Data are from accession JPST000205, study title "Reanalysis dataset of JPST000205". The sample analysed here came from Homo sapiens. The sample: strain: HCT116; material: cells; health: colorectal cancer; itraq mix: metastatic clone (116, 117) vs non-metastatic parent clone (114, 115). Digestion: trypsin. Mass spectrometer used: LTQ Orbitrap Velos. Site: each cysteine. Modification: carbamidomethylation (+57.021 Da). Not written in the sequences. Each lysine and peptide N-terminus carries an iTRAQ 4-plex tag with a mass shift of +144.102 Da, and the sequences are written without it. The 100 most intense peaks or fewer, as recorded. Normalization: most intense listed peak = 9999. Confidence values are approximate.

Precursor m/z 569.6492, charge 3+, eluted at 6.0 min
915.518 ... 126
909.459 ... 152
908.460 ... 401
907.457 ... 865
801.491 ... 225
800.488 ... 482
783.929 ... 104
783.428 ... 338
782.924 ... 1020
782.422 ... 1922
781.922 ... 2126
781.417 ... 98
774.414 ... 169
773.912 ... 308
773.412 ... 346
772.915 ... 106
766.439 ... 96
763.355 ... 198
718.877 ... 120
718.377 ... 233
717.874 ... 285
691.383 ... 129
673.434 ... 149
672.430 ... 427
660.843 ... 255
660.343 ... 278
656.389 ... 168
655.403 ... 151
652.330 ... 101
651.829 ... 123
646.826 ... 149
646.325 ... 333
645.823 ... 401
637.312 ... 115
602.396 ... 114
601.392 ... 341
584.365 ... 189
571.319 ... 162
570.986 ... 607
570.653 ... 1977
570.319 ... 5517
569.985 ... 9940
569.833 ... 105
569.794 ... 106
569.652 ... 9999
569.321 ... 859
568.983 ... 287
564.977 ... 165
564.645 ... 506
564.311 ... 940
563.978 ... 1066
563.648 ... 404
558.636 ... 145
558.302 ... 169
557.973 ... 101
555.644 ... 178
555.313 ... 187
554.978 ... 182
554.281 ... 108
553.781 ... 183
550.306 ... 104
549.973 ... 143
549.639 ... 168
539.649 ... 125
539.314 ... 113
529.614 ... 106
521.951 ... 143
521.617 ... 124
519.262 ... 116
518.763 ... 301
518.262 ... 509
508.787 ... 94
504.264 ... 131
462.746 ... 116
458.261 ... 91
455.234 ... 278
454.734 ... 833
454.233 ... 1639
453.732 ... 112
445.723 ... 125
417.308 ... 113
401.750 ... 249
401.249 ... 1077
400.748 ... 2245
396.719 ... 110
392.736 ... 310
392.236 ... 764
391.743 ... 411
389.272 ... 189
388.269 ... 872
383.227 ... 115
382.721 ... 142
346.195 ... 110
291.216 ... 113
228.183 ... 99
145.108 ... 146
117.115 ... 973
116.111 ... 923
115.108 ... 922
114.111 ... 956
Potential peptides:
1. KCNTDQAGRPK | confident, 99%
Mods: only the fixed ones
Molecular formula: C62[13C]9H123N22[15N]3O21S
Calculated mass: 1705.9259 Da
Precursor error: -0.1 ppm
Bonds covered: 8 of 10
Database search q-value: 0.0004
Measured neutral mass: 1705.926 Da
Order taken from the database: C2-N3, G8-R9
Identified fragments:
291.216 → y1
388.269 → y2
601.392 → y4
672.430 → y5
800.488 → y6
400.748 → y6^2
915.518 → y7
458.261 → y7^2
508.787 → y8^2
645.823 → y10^2
417.308 → b1
691.383 → b3
346.195 → b3^2
396.719 → b4^2
907.457 → b5
454.233 → b5^2
518.262 → b6^2
553.781 → b7^2
660.343 → b9^2
584.365 → y4-NH3
655.403 → y5-NH3
392.236 → y6-NH3^2
637.312 → y10-NH3^2
445.723 → b5-NH3^2
651.829 → b9-NH3^2
563.648 → precursor-H2O^3
563.978 → precursor-NH3^3
569.652 → precursor^3
145.108 → intact tag
114.111 → reporter ion
115.108 → reporter ion
116.111 → reporter ion
117.115 → reporter ion
389.272 → y2 isotope
392.736 → y6-NH3^2 isotope
401.249 → y6^2 isotope
401.750 → y6^2 2nd isotope
454.734 → b5^2 isotope
455.234 → b5^2 2nd isotope
518.763 → b6^2 isotope
519.262 → b6^2 2nd isotope
554.281 → b7^2 isotope
564.311 → precursor-NH3^3 isotope
564.645 → precursor-NH3^3 2nd isotope
564.977 → precursor-NH3^3 3rd isotope
569.985 → precursor^3 isotope
570.319 → precursor^3 2nd isotope
570.653 → precursor^3 3rd isotope
602.396 → y4 isotope
646.325 → y10^2 isotope
646.826 → y10^2 2nd isotope
652.330 → b9-NH3^2 isotope
660.843 → b9^2 isotope
673.434 → y5 isotope
801.491 → y6 isotope
908.460 → b5 isotope
909.459 → b5 2nd isotope